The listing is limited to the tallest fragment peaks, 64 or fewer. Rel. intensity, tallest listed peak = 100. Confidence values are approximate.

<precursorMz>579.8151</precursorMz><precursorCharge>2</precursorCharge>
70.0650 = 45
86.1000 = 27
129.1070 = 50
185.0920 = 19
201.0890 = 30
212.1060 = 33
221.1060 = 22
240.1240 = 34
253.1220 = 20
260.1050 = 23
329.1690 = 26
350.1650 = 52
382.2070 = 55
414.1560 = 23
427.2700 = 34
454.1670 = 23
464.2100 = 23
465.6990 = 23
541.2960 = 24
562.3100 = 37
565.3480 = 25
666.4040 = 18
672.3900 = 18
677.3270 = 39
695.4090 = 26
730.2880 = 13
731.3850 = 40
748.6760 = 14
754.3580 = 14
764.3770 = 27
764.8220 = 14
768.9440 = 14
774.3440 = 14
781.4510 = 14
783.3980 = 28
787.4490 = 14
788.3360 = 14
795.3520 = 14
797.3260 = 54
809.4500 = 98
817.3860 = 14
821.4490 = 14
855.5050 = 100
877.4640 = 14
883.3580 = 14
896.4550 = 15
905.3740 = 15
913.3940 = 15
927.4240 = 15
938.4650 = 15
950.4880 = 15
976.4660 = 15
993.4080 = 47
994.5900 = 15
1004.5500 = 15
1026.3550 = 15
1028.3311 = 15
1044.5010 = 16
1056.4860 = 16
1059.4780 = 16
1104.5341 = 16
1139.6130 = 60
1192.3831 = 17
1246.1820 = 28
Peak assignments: y2 +SF (253.12) | y3 +P (350.17) | y4 +N (464.21) | y7 +PGI (731.39) | b2 +AE (201.09) | b7 (695.41) | b8 +N (809.45) | Imm-P (70.07)
Top hit: AEKVPGINPSF
Conf.: good
Mods: none
Formula: C53H83N13O16
Precursor mass error: +6.5 ppm
Matched intensity: 20%
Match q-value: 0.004
Source protein: Tuberin (TSC2, P49815)
Protein positions: 1489-1499
Protein's organism: Homo sapiens
Measured neutral mass: 1157.616 Da
Residues the ladder does not order: A1-E2, K3-V4, P5-I7, S10-F11

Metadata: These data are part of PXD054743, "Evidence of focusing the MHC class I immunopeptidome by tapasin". The sample comes from Homo sapiens. Experimental condition: strain: LCL 721.220; material: B-lymphoblast cell line; genotype: HLA-B*44:05 with tapasin; extract: MHC class I immunoaffinity purified peptides, acid eluted; fraction: 6. Protease: none. Measured on TripleTOF 5600.